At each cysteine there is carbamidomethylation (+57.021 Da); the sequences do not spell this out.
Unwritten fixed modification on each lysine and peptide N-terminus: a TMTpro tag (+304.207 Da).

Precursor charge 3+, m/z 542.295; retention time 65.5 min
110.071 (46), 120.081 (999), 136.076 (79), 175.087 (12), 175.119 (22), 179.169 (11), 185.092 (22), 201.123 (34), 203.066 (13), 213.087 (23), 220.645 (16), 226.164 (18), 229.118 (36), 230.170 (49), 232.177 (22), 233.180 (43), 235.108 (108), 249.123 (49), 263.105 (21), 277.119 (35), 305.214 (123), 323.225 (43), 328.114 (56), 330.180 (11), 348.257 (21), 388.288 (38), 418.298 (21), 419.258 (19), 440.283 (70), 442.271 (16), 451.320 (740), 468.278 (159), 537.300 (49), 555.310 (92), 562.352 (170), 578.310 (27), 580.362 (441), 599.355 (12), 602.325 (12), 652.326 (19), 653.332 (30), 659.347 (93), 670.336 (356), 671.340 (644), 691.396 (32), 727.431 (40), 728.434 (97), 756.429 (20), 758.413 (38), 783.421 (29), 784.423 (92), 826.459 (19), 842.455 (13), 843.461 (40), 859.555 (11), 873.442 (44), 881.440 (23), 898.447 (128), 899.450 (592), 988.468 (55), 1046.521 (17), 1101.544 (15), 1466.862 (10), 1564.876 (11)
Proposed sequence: YSDLDFEK
Chance of being right: 99%
Modified residues: only the fixed ones
Elemental formula: C62[13C]14H115N11[15N]4O23
Calculated mass: 1623.8641 Da
Cleavages seen: 7 of 7
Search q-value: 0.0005
Neutral mass: 1623.863 Da
Fragment ions: 451.320 is y1 +K | 226.164 is y1++ | 580.362 is y2 +E | 727.431 is y3 +F | 842.455 is y4 +D | 468.278 is b1 +Y | 555.310 is b2 +S | 670.336 is b3 +D | 783.421 is b4 +L | 898.447 is b5 +D | 562.352 is y2-H2O | 537.300 is b2-H2O | 652.326 is b3-H2O | 440.283 is a1 | 201.123 is internal DL-CO | 203.066 is internal SD | 229.118 is internal DL | 235.108 is internal DF-CO | 249.123 is internal FE-CO | 263.105 is internal DF | 277.119 is internal FE | 120.081 is imm(F) | 136.076 is imm(Y) | 305.214 is intact tag

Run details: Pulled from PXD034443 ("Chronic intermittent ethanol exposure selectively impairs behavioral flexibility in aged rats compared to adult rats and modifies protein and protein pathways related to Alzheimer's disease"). Sampled organism(s): Rattus norvegicus. Experimental condition: material: hippocampus; time: aged (70 weeks old at start); tmt mix: ethanol gavage and water gavage rats; fraction: 21. The protease used was trypsin. The experiment used Q Exactive HF as its mass spectrometer.